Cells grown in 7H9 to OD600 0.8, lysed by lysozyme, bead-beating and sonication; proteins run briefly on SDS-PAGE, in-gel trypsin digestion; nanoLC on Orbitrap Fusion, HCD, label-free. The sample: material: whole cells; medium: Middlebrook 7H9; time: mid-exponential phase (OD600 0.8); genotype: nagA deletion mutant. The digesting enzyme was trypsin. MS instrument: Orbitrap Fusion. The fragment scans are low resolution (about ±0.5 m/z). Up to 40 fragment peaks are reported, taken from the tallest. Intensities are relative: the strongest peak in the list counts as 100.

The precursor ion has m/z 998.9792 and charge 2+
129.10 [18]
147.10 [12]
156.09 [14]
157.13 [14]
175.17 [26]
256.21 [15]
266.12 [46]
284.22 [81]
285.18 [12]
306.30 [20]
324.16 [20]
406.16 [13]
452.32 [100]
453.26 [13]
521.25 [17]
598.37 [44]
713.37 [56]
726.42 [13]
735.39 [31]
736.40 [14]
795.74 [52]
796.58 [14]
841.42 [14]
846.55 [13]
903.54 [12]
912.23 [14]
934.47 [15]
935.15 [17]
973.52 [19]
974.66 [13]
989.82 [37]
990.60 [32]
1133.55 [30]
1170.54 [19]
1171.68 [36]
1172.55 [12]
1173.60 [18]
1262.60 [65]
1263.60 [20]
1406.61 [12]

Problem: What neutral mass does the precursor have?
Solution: The m/z less the proton mass (1.00728), all multiplied by 2, is 1995.944 Da.

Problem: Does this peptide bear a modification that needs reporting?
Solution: No.

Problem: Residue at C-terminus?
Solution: Lysine, K.

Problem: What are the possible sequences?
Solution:
  RVLNDDGAYEEPWPAHK | confident

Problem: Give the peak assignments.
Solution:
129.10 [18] a1 or y1-H2O
147.10 [12] y1
156.09 [14] ?
157.13 [14] ?
175.17 [26] ?
256.21 [15] b2
266.12 [46] y2-H2O
284.22 [81] y2
285.18 [12] ?
306.30 [20] ?
324.16 [20] ?
406.16 [13] ?
452.32 [100] y4
453.26 [13] y4 isotope
521.25 [17] ?
598.37 [44] b5
713.37 [56] b6
726.42 [13] ?
735.39 [31] y6
736.40 [14] y6 isotope
795.74 [52] ?
796.58 [14] ?
841.42 [14] b8
846.55 [13] y7-H2O
903.54 [12] ?
912.23 [14] ?
934.47 [15] ?
935.15 [17] ?
973.52 [19] ?
974.66 [13] ?
989.82 [37] parent-H2O++
990.60 [32] ?
1133.55 [30] b10
1170.54 [19] ?
1171.68 [36] ?
1172.55 [12] ?
1173.60 [18] ?
1262.60 [65] b11
1263.60 [20] b11 isotope
1406.61 [12] ?

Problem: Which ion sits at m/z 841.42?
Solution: m/z 841.42 is identified as b8, representing the first 8 residues (RVLNDDGA), charge 1+.